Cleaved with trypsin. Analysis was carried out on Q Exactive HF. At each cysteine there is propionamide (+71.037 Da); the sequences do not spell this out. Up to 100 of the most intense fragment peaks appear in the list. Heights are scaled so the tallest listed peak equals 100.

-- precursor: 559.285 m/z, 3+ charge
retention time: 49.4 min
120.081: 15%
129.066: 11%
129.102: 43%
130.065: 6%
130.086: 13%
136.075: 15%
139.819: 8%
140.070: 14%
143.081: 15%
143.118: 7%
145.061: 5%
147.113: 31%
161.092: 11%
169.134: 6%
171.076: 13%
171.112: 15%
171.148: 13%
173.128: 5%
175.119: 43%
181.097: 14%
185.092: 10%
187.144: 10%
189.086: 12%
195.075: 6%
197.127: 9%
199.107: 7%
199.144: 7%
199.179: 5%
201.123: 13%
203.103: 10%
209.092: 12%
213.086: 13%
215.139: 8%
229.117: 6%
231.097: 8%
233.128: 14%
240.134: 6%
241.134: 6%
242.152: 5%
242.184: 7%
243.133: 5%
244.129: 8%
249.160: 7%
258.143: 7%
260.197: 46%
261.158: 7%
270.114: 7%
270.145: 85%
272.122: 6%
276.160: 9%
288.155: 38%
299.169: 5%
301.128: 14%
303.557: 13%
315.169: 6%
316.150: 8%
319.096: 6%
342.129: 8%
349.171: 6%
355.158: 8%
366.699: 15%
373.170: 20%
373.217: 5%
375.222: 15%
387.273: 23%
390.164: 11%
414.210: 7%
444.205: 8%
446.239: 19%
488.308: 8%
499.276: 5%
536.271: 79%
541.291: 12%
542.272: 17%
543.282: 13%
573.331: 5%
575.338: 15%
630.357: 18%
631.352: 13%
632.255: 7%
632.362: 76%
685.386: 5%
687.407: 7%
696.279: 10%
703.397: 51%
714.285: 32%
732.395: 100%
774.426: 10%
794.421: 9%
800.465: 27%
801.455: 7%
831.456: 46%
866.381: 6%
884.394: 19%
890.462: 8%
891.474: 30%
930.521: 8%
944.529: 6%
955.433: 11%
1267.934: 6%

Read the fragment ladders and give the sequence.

Converting the precursor at m/z 559.285 (3+) to neutral mass gives 1674.833 Da.

y series from the C-terminal end, starting value H2O + H+ (19.018):
y1 147.113: +128.095 = K
y2 260.197: +113.084 = L/I
y3 375.222: +115.025 = D
y4 488.308: +113.086 = L/I
y5 575.338: +87.030 = S
y6 632.362: +57.024 = G
y7 703.397: +71.035 = A
y8 774.426: +71.029 = A
y9 831.456: +57.030 = G
y10 944.529: +113.073 = L/I
Between the last y ion and the whole peptide (MH+): 731.31 = a stretch that the mass alone does not identify

These steps get as far as [731.31 Da]LGAAGSLDLK, leaving the gaps open. L = Leu or Ile.

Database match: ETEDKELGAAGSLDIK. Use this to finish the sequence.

- ETEDKE: calculated 731.297, observed 731.31
The whole peptide comes to 1674.831 Da, against 1674.833 measured.

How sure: 0.99
Interpreted peaks:
- y6, 632.362
- y7, 703.397
- y2, 260.197
- y9, 831.456
- y1-H2O, 129.102
- b6-H2O, 714.285
- y1, 147.113
- int. EDK, 373.170
- b8-H2O, 884.394
- y5, 575.338
- y3, 375.222
- b2-H2O, 213.086
- y1-NH3, 130.086
- b9-H2O, 955.433
- y8, 774.426
- a2, 203.103
- int. EDK-H2O, 355.158
- b2, 231.097
- y4, 488.308
- b3-H2O, 342.129
- int. SLD, 316.150
- int. GSL, 258.143
- y2-H2O, 242.184
- int. GSL-H2O, 240.134
- y10, 944.529
- y7-H2O, 685.386
- int. LGA, 242.152